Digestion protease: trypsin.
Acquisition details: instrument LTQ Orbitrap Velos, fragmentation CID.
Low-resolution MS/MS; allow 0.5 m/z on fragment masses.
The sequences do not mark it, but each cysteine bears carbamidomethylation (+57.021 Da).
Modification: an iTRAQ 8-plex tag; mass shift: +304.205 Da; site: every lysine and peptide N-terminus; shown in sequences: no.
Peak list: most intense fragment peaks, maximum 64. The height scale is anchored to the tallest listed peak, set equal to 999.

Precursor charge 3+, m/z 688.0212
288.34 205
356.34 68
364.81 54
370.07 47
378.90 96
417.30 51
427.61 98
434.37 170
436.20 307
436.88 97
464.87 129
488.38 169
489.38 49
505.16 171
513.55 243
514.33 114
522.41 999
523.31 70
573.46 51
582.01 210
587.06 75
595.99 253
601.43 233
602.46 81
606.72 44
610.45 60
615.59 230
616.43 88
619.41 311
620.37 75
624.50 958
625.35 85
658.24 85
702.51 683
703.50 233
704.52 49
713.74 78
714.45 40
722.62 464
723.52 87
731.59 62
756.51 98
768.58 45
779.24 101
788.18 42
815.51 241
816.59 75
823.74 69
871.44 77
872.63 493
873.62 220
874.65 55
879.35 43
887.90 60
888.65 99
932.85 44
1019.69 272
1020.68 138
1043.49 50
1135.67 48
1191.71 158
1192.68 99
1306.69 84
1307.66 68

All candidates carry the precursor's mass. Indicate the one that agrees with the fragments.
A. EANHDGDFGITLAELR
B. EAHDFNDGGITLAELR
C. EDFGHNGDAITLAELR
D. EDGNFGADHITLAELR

Choice A, EANHDGDFGITLAELR.

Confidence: 99%
Peaks accounted for:
- 288.34: y2
- 417.30: y3
- 488.38: y4
- 601.43: y5
- 702.51: y6
- 872.63: y8
- 436.88: y8++
- 1019.69: y9
- 1191.71: y11
- 1306.69: y12
- 722.62: y13++
- 434.37: b1
- 619.41: b3
- 756.51: b4
- 378.90: b4++
- 871.44: b5
- 464.87: b6++
- 1043.49: b7
- 522.41: b7++
- 595.99: b8++
- 624.50: b9++
- 731.59: b11++
- 788.18: b12++
- 823.74: b13++
- 615.59: b9-H2O++
- 779.24: b12-H2O++ or y14++
- 489.38: y4 13C
- 602.46: y5 13C
- 620.37: b3 13C
- 703.50: y6 13C
- 873.62: y8 13C
- 1020.68: y9 13C
- 1192.68: y11 13C
- 1307.66: y12 13C